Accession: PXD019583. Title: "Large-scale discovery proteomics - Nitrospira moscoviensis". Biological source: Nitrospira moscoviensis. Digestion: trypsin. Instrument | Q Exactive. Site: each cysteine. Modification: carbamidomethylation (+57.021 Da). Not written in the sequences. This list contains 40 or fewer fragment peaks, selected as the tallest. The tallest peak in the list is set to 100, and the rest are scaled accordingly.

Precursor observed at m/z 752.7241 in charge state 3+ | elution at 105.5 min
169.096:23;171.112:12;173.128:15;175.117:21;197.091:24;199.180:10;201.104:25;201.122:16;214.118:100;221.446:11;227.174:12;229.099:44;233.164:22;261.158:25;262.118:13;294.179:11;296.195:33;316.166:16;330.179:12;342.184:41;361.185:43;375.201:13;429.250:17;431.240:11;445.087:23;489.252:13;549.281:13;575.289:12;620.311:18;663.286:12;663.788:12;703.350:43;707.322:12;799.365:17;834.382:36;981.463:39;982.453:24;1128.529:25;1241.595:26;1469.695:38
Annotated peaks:
173.128  internal-LS-28
197.091  b(2)-17
199.180  internal-LL-28
201.104  internal-PM-28
201.122  internal-LS
214.118  b(2)
227.174  internal-LL
229.099  internal-PM
233.164  internal-FL-28
261.158  internal-FL
262.118  internal-NF
294.179  y(2)
342.184  internal-IPM
361.185  b(3)
375.201  internal-NFL
431.240  y(3)
489.252  internal-PMLF
575.289  y(5)
703.350  y(7)
834.382  y(8)
981.463  y(9)
1128.529  y(10)
1241.595  y(11)
1469.695  y(13)
ID: VNFLLSIPMLFFMGAGSHFK (very high, 99%)
Chemical formula: C109H162N24O24S2 | Explained intensity: 70% | Bonds covered: 11 of 19 | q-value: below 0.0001 | Species: Nitrospira moscoviensis